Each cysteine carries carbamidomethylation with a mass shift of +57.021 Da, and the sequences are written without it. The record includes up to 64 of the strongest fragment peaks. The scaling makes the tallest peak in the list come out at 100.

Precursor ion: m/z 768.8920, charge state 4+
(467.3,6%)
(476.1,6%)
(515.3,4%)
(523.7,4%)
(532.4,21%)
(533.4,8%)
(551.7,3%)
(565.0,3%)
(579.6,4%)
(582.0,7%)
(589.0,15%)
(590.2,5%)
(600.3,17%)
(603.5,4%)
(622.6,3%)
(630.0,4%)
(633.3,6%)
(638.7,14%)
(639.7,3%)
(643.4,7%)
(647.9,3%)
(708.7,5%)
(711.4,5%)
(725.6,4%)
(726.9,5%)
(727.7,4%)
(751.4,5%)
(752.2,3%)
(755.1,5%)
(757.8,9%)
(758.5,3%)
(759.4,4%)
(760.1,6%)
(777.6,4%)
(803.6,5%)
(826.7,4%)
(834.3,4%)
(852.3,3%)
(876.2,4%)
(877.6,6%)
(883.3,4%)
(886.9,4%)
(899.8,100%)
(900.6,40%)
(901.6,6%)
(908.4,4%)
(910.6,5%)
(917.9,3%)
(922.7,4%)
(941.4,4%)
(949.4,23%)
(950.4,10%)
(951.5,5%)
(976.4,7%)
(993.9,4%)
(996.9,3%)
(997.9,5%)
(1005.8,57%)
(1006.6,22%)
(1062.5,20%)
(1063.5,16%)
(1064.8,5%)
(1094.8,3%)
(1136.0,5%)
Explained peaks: b4+ at 515.3 | b8++ at 532.4 | b9++ at 589.0 | b10++ at 638.7 | b5+ at 643.4 | y17++ at 899.8 | y8+ at 941.4 | y18++ at 949.4 | y19++ at 1005.8 | y20++ at 1062.5
Proposed peptide: FRNPQCFILVPGNTLFLGGLCAVDVVK with a calcium ion in place of two protons (+37.947 Da) (unlocalised)
Confidence: 40%
Measured neutral mass: 3071.539 Da

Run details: The sample was taken from Trypanosoma brucei brucei TREU927. Conditions of this sample: strain: TREU927; material: affinity-purified mitoribosomal small subunit assembly intermediate. Proteins were subjected to digestion with trypsin. Spectrometer: LTQ Orbitrap Elite. Fragment masses are of low resolution, good to about 0.5 m/z.